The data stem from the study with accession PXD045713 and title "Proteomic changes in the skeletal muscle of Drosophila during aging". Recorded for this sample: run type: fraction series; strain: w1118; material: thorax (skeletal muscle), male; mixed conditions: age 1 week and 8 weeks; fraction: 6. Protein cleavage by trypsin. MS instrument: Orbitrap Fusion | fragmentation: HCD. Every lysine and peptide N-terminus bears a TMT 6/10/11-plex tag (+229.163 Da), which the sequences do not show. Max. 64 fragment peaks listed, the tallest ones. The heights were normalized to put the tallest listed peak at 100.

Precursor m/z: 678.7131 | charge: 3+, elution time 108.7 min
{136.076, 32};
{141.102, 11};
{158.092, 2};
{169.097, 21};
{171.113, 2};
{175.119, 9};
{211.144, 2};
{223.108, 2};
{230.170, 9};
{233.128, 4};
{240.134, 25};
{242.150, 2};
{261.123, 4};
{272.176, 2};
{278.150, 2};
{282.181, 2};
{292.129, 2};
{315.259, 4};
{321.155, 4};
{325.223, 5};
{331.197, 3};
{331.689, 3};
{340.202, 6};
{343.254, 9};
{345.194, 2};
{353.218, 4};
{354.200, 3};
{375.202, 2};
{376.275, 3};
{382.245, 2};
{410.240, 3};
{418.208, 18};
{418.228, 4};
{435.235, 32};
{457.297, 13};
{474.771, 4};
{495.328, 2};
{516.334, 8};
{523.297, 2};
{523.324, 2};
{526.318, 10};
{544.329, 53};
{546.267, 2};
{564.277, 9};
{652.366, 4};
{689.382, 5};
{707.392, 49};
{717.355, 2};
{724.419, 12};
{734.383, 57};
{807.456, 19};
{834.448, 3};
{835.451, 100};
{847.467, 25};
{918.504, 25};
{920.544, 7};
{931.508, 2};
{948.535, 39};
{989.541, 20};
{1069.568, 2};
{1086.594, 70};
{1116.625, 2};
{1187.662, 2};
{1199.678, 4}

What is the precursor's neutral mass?
Multiplying (m/z − 1.00728) by 3 gives a neutral mass of 2033.117 Da.

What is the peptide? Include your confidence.
INSYQLPAALGLEPYR, probability 99%

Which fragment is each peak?
136.076: immonium Y
141.102: internal-PA-CO
158.092: y1-NH3
169.097: internal-PA
171.113: internal-LG
175.119: y1
211.144: internal-LP
230.170: whole tag
233.128: internal-PY-CO
240.134: internal-PAA
242.150: internal-QL
261.123: internal-PY
282.181: internal-LPA
292.129: internal-YQ
315.259: a1
321.155: y2-NH3
343.254: b1
353.218: internal-LPAA
410.240: internal-QLPA
418.208: y3-NH3
435.235: y3
457.297: b2
516.334: a3
523.324: internal-PAALGL
526.318: b3-H2O
544.329: b3
546.267: y4-H2O
564.277: y4
689.382: b4-H2O
707.392: b4
717.355: y6-NH3
734.383: y6
807.456: a5
835.451: b5
847.467: y7
918.504: y8
920.544: a6
931.508: b6-NH3
948.535: b6
989.541: y9
1069.568: y10-NH3
1086.594: y10
1116.625: b8
1187.662: b9
1199.678: y11

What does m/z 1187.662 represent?
The ion observed at m/z 1187.662 is b9. It represents the first 9 residues (INSYQLPAA), charge 1+.

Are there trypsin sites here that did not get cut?
No, none.